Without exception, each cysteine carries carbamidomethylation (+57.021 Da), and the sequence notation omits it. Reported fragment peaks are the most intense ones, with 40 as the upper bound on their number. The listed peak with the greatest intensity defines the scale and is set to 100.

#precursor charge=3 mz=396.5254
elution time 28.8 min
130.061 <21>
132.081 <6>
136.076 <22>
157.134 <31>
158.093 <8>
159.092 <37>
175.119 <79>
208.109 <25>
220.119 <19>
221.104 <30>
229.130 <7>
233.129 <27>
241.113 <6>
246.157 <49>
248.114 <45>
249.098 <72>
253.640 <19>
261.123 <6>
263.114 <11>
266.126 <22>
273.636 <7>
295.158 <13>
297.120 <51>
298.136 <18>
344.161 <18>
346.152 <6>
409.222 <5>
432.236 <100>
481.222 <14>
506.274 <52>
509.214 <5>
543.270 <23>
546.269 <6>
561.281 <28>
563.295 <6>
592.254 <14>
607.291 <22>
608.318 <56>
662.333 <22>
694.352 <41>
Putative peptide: QHPYTEWAR 0.99
Molecular formula: C54H74N16O15; Calculated mass: 1186.5520 Da; Precursor error: +2.0 ppm; Explained intensity: 55%; Protein match: Outer membrane protein assembly factor BamD (comL, Q57C87); Protein positions: 76-84; Order not fixed by the main ion series: Q1-H2, P3-Y4
Fragment assignments:
175.12 y1 +R
246.16 y2 +A
432.24 y3 +W
561.28 y4 +E
662.33 y5 +T
266.13 b2 +QH
158.09 y1-NH3
229.13 y2-NH3
208.11 y3-NH3 2+
543.27 y4-H2O
248.11 b2-H2O
249.10 b2-NH3
346.15 b3-NH3
509.21 b4-NH3
233.13 internal PY-CO
261.12 internal PY
136.08 imm Y
159.09 imm W

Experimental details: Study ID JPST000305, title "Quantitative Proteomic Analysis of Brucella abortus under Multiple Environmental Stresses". Biological source: Brucella abortus. Digested with trypsin. Analysis was carried out on Q Exactive.